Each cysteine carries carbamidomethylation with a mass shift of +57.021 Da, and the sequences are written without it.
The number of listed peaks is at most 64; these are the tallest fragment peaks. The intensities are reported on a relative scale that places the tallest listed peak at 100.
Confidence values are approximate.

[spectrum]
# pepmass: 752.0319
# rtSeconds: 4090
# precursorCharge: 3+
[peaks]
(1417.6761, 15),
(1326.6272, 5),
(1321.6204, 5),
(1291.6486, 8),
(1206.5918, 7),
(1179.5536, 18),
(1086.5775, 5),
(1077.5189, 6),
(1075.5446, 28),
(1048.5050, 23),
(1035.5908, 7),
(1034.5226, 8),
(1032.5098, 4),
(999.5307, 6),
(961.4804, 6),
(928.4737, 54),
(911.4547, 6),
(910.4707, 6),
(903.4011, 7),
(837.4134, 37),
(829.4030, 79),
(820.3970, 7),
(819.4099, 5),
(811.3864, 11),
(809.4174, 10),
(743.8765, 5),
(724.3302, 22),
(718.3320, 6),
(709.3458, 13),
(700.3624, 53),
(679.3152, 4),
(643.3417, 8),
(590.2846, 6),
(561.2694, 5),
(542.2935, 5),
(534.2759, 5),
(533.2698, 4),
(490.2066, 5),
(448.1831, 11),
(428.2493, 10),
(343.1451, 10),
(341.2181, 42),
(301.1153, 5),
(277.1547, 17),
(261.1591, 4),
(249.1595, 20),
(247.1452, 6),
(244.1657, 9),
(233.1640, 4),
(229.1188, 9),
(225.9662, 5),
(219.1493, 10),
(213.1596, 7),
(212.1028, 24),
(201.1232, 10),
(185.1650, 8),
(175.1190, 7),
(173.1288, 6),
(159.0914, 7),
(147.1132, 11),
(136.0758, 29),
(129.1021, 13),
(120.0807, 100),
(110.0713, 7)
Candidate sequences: {"IYFGQDIPNMFVEGTNSPPK": "99%"}
Precursor mass error: -1.7 ppm | Intensity explained: 83% | Cleavages seen: 14 of 19 | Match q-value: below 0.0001 | Observed mass: 2253.074 Da | Order taken from the database: I1-Y2, F3-D6, P8-N9
Peak labels:
* 120.08 = immonium F
* 129.10 = y1-H2O
* 136.08 = immonium Y
* 147.11 = y1
* 201.12 = DI-CO internal
* 212.10 = PN internal
* 219.15 = FV-CO internal
* 229.12 = DI internal
* 244.17 = y2
* 247.15 = FV internal
* 249.16 = a2
* 277.15 = b2
* 301.12 = GQD internal
* 341.22 = y3
* 343.15 = PNM internal
* 428.25 = y4
* 448.18 = FGQD internal
* 542.29 = y5
* 643.34 = y6
* 700.36 = y7
* 709.35 = y13++
* 724.33 = b6
* 809.42 = a7
* 811.39 = y8-H2O
* 819.41 = b7-H2O
* 820.40 = b7-NH3
* 829.40 = y8
* 837.41 = b7
* 910.47 = y9-H2O
* 911.45 = y9-NH3
* 928.47 = y9
* 1048.51 = b9
* 1075.54 = y10
* 1179.55 = b10
* 1206.59 = y11
* 1326.63 = b11
* 1417.68 = y13

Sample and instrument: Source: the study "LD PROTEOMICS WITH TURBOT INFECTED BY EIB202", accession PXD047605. The sample material stems from Scophthalmus maximus. The sample: material: liver lipid droplets; time: 48 hours post-injection; treatment: PBS injection (control). enzyme=trypsin. MS instrument: Q Exactive HF | fragmentation: HCD.